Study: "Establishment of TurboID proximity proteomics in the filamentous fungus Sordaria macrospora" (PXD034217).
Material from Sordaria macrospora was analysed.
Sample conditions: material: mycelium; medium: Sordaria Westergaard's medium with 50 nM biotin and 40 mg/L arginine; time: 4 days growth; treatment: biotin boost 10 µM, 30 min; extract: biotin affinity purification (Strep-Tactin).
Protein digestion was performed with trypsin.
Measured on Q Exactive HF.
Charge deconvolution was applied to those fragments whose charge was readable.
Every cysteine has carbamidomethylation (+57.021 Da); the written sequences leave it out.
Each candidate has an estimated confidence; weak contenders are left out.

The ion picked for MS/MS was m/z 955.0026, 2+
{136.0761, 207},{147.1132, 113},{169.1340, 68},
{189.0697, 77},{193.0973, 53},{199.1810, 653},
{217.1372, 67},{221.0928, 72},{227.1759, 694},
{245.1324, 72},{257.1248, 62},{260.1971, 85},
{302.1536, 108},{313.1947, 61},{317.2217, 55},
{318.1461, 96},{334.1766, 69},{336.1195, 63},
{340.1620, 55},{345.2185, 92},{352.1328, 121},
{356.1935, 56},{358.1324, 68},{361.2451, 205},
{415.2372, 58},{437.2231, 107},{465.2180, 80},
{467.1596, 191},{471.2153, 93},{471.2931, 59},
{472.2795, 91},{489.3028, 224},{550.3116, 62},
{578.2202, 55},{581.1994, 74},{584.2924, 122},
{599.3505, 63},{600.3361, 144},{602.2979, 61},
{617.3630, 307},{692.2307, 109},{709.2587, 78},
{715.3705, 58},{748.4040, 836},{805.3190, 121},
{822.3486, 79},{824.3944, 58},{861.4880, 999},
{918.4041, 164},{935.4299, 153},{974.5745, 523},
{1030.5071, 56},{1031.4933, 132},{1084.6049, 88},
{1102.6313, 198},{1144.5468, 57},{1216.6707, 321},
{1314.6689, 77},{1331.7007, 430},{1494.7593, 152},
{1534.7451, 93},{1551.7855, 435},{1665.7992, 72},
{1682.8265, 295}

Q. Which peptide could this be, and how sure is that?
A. ILMGYDNQIIMQQTLK
Certainty: almost certain

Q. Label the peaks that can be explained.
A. {"Imm-Y": 136.0761, "y1": 147.1132, "internal MG": 189.0697, "internal GY-CO": 193.0973, "a2": 199.1810, "internal LM-CO": 217.1372, "internal GY": 221.0928, "b2": 227.1759, "internal LM": 245.1324, "internal QQ": 257.1248, "y2": 260.1971, "internal LMG": 302.1536, "internal GYD": 336.1195, "internal MGY": 352.1328, "internal NQI": 356.1935, "y3": 361.2451, "b4": 415.2372, "internal LMGY": 465.2180, "internal MGYD": 467.1596, "y4-H2O": 471.2931, "y4-NH3": 472.2795, "y4": 489.3028, "y5-H2O": 599.3505, "y5-NH3": 600.3361, "y5": 617.3630, "y6": 748.4040, "y7": 861.4880, "b8-NH3": 918.4041, "b8": 935.4299, "y8": 974.5745, "b9-H2O": 1030.5071, "b9-NH3": 1031.4933, "y9": 1102.6313, "y10": 1216.6707, "y11-NH3": 1314.6689, "y11": 1331.7007, "y12": 1494.7593, "y13": 1551.7855, "y14-NH3": 1665.7992, "y14": 1682.8265}

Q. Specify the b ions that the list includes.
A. b2, b4 and b8.

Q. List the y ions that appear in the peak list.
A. y1, y2, y3, y4, y5, y6, y7, y8, y9, y10, y11, y12, y13 and y14.

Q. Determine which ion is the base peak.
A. Peak at m/z 861.4880, assigned y7: the last 7 residues (IMQQTLK), charge 1+.